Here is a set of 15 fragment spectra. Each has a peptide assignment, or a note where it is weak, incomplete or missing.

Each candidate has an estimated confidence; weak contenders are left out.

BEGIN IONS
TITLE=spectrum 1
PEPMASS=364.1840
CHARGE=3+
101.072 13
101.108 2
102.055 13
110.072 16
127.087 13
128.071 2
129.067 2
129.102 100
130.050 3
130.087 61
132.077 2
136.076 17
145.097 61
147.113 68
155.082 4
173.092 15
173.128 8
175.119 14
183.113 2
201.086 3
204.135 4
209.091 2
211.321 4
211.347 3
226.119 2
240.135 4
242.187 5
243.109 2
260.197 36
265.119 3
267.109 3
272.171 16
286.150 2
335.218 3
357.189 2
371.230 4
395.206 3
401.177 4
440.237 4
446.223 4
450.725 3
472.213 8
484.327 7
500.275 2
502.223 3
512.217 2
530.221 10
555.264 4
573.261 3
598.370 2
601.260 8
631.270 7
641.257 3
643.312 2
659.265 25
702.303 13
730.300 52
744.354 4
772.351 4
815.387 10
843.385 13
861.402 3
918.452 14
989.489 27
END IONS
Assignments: 147.113: y1 +K; 260.197: y2 +L; 395.206: y6^2+; 918.452: y7 +E; 989.489: y8 +A; 173.092: b2 +TA; 573.261: b5 +ERD; 702.303: b6 +E; 129.102: y1-18; 130.087: y1-17; 242.187: y2-18; 371.230: y3-18; 500.275: y4-18; 450.725: y7-18^2+; 155.082: b2-18; 145.097: a2; 201.086: int(AE); 286.150: int(ER); 357.189: int(AER); 401.177: int(ERD); 472.213: int(AERD); 530.221: int(ERDE); 101.108: immonium K; 102.055: immonium E
Peptide: TAERDEELK
Confidence in the match: high, 99%
PTMs: none | Theoretical neutral mass: 1089.5302 Da | Share of listed intensity explained: 61% | Bond coverage: 7 of 8 | Measured neutral mass: 1089.530 Da

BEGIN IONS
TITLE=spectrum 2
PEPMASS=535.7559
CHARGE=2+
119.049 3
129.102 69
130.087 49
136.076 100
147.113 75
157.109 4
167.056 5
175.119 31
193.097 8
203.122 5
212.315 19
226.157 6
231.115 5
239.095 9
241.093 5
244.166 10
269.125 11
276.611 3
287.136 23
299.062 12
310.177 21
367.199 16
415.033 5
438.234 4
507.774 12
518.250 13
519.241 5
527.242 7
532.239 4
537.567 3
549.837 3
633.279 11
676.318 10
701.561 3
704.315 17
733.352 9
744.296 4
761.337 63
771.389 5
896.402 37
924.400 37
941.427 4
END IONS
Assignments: 147.113: y1 +K; 310.177: y2 +Y; 367.199: y3 +G; 438.234: y4 +A; 633.279: b5; 704.315: b6 +A; 761.337: b7 +G; 924.400: b8 +Y; 129.102: y1-18; 130.087: y1-17; 896.402: y8-18; 676.318: a6; 527.242: parent-17^2+; 136.076: immonium Y
Peptide: RSNC[+71.0371]TAGYK
Confidence in the match: fairly high, 90%
Measured neutral mass: 1069.497 Da

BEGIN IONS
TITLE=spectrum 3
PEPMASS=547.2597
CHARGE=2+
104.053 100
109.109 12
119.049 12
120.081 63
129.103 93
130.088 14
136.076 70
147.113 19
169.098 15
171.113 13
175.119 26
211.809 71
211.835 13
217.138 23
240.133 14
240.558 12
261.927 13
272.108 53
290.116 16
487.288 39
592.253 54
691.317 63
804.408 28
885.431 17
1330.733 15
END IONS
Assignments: 175.119: y1 +R; 592.253: y4 +C[+71.0371]QD; 691.317: y5 +V; 804.408: y6 +L; 290.116: b3 +GTM; 272.108: b3-18; 104.053: immonium M
Peptide: GTMLVC[+71.0371]QDR
Confidence in the match: fairly high, 90%
Measured neutral mass: 1092.505 Da

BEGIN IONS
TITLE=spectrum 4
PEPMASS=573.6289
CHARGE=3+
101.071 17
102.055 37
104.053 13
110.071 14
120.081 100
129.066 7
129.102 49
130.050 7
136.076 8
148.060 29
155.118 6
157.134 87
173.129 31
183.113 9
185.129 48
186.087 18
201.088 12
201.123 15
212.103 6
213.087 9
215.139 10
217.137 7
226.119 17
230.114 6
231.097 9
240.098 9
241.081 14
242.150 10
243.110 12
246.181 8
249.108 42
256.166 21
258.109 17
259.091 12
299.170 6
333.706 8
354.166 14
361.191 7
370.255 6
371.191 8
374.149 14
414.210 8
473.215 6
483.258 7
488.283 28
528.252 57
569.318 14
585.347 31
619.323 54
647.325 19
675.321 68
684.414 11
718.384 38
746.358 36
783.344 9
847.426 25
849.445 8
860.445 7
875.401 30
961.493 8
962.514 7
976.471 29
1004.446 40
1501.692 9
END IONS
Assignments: 860.445: y8; 961.493: y9 +T; 185.129: b2 +AI; 256.166: b3 +A; 129.102: y1-18; 157.134: a2; 242.150: int(ALG); 104.053: immonium M; 110.071: immonium H; 120.081: immonium F
Peptide: AIALGASC[+71.0371]TGMAGHFLK
Confidence in the match: fairly high, 90%
Measured neutral mass: 1717.865 Da

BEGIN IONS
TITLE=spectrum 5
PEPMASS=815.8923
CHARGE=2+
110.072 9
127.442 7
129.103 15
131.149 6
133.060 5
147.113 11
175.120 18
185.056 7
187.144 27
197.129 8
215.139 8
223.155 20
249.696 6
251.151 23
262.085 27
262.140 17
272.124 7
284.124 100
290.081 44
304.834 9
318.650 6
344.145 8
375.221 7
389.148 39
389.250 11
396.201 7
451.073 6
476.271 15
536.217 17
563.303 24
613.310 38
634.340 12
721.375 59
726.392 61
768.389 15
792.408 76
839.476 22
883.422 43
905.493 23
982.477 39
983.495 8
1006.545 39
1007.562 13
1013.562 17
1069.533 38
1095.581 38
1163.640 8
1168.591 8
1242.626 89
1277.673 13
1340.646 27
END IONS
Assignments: 175.120: y1 +R; 389.250: y3 +TL; 768.389: y6 +TYD; 883.422: y7 +D; 982.477: y8 +V; 1095.581: y9 +L; 1242.626: y10 +F; 290.081: b2 +DC[+71.0371]; 389.148: b3 +V; 536.217: b4 +F; 613.310: y10-17^2+; 262.085: a2
Peptide: DC[+71.0371]VFLVDTYDTLR
Confidence in the match: fairly high, 90%
Measured neutral mass: 1629.770 Da

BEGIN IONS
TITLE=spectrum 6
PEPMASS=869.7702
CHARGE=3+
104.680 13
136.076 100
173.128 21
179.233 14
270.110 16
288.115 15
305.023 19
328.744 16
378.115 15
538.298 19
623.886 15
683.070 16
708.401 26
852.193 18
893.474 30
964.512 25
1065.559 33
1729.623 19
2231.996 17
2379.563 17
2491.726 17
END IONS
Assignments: 538.298: y4; 708.401: y6 +GL; 893.474: y8 +NA; 964.512: y9 +A; 1065.559: y10 +T; 288.115: b3 +EAS; 270.110: b3-18; 136.076: immonium Y
Peptide: EASILSLEQGYTSYTANAGLYSLR
Confidence in the match: fairly high, 90%
PTMs: none | Theoretical neutral mass: 2606.2864 Da | Share of listed intensity explained: 55% | Bond coverage: 6 of 23 | Measured neutral mass: 2606.289 Da

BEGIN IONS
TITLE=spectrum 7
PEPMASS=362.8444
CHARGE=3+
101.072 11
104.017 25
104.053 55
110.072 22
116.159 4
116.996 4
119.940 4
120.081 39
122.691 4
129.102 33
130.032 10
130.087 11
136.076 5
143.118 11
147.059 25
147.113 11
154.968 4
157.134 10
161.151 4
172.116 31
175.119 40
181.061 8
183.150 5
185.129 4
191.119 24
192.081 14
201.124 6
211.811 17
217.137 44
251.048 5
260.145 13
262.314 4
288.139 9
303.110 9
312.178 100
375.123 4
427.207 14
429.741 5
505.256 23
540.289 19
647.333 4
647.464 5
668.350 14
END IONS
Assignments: 175.119: y1 +R; 312.178: y2 +H; 427.207: y3 +D; 540.289: y4 +L; 668.350: y5 +Q; 217.137: a2; 260.145: int(LC[+71.0371]-28); 288.139: int(LC[+71.0371]); 303.110: int(C[+71.0371]Q); 101.072: immonium Q; 104.053: immonium M; 110.072: immonium H
Peptide: MLC[+71.0371]QLDHR
Confidence in the match: fairly high, 90%
Measured neutral mass: 1085.511 Da

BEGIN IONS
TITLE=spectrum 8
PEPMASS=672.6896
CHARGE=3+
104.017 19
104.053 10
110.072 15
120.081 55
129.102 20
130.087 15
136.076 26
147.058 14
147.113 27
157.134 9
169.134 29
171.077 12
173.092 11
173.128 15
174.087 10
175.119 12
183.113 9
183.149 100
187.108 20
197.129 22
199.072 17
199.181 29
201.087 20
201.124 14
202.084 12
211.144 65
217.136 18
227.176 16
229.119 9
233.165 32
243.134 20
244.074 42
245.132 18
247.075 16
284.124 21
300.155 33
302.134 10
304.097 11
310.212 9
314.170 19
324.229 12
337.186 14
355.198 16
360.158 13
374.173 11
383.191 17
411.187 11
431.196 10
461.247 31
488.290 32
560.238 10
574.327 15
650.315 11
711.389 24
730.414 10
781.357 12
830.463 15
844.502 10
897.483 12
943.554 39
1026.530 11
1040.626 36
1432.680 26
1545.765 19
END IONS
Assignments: 175.119: y1 +R; 461.247: y5; 574.327: y6 +I; 711.389: y7 +H; 897.483: y9 +SV; 1026.530: y10 +E; 1432.680: y14; 1545.765: y15 +L; 233.165: a2; 300.155: int(LAD); 324.229: int(PIL); 110.072: immonium H; 120.081: immonium F; 136.076: immonium Y
Peptide: LFPILADGYESVHISGAAR
Confidence in the match: fairly high, 90%
PTMs: none | Theoretical neutral mass: 2015.0476 Da | Share of listed intensity explained: 25% | Bond coverage: 8 of 18 | Measured neutral mass: 2015.047 Da

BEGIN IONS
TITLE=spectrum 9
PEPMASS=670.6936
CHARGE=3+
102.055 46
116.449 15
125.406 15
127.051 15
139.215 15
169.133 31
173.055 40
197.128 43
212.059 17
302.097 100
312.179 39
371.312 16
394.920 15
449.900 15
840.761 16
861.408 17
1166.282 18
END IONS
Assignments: 312.179: y2 +HR; 861.408: y7; 173.055: b2 +DG; 302.097: b3 +E; 169.133: int(PV-28); 197.128: int(PV); 102.055: immonium E
Peptide: DGEIVAAPVLALSLSFDHR
Confidence in the match: low, 60%
Measured neutral mass: 2009.059 Da

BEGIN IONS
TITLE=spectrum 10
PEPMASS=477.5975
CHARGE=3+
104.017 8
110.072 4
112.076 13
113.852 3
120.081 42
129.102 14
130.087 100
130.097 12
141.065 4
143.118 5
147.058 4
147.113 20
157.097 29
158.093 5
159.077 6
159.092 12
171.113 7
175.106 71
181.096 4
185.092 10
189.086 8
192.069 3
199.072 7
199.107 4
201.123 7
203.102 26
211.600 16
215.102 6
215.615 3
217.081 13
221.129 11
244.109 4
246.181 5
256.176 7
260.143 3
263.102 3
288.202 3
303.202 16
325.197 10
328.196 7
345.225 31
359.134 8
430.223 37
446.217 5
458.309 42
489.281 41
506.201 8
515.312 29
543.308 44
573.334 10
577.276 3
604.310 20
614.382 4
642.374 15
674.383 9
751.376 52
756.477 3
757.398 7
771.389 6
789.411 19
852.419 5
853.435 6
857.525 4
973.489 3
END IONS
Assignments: 288.202: y2 +LR; 345.225: y3 +G; 458.309: y4 +I; 573.334: y5 +D; 674.383: y6 +T; 789.411: y7 +D; 256.176: b2 +RV; 430.223: b3 +C[+71.0371]; 215.615: b3^2+; 543.308: b4 +L; 642.374: b5 +V; 757.398: b6 +D; 158.093: y1-17; 328.196: y3-17; 120.081: b2-17^2+; 515.312: a4; 614.382: a5
Peptide: RVC[+71.0371]LVDTDIGLR
Confidence in the match: fairly high, 90%
Measured neutral mass: 1429.771 Da

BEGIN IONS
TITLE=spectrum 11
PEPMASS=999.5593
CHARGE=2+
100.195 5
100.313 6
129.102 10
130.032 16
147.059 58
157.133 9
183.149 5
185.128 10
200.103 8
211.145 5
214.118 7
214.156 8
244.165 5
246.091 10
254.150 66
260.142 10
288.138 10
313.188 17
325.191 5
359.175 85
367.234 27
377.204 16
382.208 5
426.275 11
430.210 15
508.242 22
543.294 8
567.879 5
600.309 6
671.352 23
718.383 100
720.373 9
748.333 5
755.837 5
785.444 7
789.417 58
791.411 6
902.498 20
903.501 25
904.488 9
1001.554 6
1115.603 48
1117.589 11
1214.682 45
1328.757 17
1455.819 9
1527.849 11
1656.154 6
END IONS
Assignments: 377.204: y3 +TEK; 508.242: y4 +M; 718.383: y6 +PI; 789.417: y7 +A; 902.498: y8 +I; 1001.554: y9 +V; 1115.603: y10 +N; 1214.682: y11 +V; 1455.819: y13 +QL; 185.128: b2 +IA; 359.175: b3 +C[+71.0371]; 543.294: b5 +LA; 671.352: b6 +Q; 129.102: y1-18; 157.133: a2; 183.149: int(PI-28); 200.103: int(AQ); 211.145: int(PI); 214.118: int(VN); 246.091: int(AC[+71.0371]); 260.142: int(C[+71.0371]L-28); 288.138: int(C[+71.0371]L); 313.188: int(LAQ); 430.210: int(AC[+71.0371]LA)
Peptide: IAC[+71.0371]LAQLVNVIAPIMTEK
Confidence in the match: fairly high, 90%
Measured neutral mass: 1997.104 Da

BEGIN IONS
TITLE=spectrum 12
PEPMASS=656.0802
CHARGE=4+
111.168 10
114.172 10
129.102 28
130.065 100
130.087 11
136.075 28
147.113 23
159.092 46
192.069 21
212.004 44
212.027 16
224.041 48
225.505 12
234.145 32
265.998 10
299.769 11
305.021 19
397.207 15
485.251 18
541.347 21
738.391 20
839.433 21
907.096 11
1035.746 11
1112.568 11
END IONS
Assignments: 147.113: y1 +K; 234.145: y2 +S; 397.207: y3 +Y; 839.433: y7; 485.251: b4; 129.102: y1-18; 130.087: y1-17; 136.075: immonium Y; 159.092: immonium W
Peptide: YIAHPTIKPGTTGSGDWTNQVYSK
Confidence in the match: fairly high, 90%
PTMs: none | Theoretical neutral mass: 2620.2922 Da | Share of listed intensity explained: 37% | Bond coverage: 5 of 23 | Measured neutral mass: 2620.292 Da

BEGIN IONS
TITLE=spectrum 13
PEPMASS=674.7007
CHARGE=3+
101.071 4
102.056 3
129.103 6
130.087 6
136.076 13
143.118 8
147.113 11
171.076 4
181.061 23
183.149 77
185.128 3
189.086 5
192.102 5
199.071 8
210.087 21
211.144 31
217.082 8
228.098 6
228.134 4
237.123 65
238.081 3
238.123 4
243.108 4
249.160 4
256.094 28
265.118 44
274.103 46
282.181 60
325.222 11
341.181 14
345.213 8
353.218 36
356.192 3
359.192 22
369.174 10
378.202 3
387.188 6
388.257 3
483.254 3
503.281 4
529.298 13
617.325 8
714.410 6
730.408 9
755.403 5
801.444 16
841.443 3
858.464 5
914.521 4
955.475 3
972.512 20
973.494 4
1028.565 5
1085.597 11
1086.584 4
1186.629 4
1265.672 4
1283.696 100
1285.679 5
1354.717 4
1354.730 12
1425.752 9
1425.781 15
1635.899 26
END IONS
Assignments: 147.113: y1 +K; 345.213: y3 +PT; 529.298: y5 +PS; 714.410: y7 +GK; 801.444: y8 +S; 914.521: y9 +L; 1028.565: y10 +N; 1186.629: y12 +SA; 1283.696: y13 +P; 1354.730: y14 +A; 1425.781: y15 +A; 1635.899: y17 +PI; 217.082: b2 +ES; 274.103: b3 +G; 387.188: b4 +L; 129.103: y1-18; 130.087: y1-17; 1265.672: y13-18; 199.071: b2-18; 256.094: b3-18; 369.174: b4-18; 102.056: a1; 189.086: a2; 359.192: a4; 282.181: int(PIA); 353.218: int(PIAA); 483.254: int(PSANL)
Peptide: ESGLPIAAPSANLSGKPSPTK
Confidence in the match: high, 99%
PTMs: none | Theoretical neutral mass: 2021.0793 Da | Share of listed intensity explained: 51% | Bond coverage: 14 of 20 | Measured neutral mass: 2021.080 Da

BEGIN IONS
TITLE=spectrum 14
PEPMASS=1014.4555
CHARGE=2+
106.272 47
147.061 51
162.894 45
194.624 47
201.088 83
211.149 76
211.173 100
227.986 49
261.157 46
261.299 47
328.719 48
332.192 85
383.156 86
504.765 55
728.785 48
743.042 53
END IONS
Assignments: 261.157: y3 +GGK; 332.192: y4 +A; 383.156: b4
Peptide: [-17.0265]-QAAEVC[+71.0371]GGGGGGRPDMAQAGGK
Confidence in the match: low, 60%
Measured neutral mass: 2026.896 Da

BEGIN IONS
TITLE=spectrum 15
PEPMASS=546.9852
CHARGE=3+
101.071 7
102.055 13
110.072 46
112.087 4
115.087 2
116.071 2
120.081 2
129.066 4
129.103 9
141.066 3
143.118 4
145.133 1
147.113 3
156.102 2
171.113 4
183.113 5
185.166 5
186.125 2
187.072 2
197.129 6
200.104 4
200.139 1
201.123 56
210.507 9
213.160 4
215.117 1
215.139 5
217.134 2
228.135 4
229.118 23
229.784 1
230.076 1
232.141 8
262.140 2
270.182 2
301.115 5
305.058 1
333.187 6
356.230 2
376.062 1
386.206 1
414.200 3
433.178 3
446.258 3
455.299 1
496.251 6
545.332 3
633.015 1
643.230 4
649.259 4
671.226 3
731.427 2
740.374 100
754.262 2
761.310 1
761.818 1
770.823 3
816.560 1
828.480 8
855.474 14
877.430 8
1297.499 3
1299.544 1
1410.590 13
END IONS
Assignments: 147.113: y1 +K; 262.140: y2 +D; 446.258: y4 +AL; 545.332: y5 +V; 731.427: y7 +SV; 828.480: y8 +P; 186.125: b2 +GK; 356.230: b4 +GI; 455.299: b5 +V; 129.103: y1-18; 215.117: y4-17^2+; 102.055: immonium E
Peptide: GKGIVLNEPSVVALDK
Confidence in the match: fairly high, 90%
PTMs: none | Theoretical neutral mass: 1637.9352 Da | Share of listed intensity explained: 11% | Bond coverage: 9 of 15 | Measured neutral mass: 1637.934 Da

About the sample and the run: Organism of origin: Bacillus subtilis subsp. subtilis str. 168. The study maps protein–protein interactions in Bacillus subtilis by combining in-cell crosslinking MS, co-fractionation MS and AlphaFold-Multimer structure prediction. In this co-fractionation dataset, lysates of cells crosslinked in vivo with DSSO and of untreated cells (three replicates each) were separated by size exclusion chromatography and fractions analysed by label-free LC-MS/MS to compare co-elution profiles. The sample was digested using trypsin. Measured on Q Exactive.